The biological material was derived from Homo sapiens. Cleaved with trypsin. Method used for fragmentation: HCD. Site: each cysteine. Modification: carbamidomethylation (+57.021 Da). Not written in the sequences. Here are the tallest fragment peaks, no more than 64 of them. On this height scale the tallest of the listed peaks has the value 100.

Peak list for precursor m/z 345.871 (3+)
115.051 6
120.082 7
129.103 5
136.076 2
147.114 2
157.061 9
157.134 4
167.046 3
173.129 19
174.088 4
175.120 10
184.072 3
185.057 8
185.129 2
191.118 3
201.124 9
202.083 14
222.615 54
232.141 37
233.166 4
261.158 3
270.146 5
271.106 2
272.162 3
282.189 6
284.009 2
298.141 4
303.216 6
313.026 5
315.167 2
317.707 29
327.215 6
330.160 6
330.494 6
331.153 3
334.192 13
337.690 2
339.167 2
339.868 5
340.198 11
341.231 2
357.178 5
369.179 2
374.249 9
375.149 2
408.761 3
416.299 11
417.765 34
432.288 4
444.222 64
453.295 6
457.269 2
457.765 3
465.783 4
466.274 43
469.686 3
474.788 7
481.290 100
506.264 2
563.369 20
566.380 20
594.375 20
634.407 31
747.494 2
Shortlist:
1. SNSLAFIKR (very strong)
Modifications: none; Calculated mass: 1034.5873 Da; Explained intensity: 38%; Neutral mass: 1034.591 Da; Order not fixed by the main ion series: none
Explained peaks:
120.082 F immonium
174.088 a2
175.120 y1
184.072 b2-H2O
185.057 b2-NH3
202.083 b2
271.106 b3-H2O
272.162 SLA internal
282.189 y4 2+
303.216 y2
315.167 NSL internal
317.707 y5 2+
339.868 p-H2O 3+
340.198 p-NH3 3+
374.249 y6 2+
408.761 y7-H2O 2+
416.299 y3
417.765 y7 2+
465.783 y8-H2O 2+
466.274 y8-NH3 2+
474.788 y8 2+
563.369 y4
634.407 y5
747.494 y6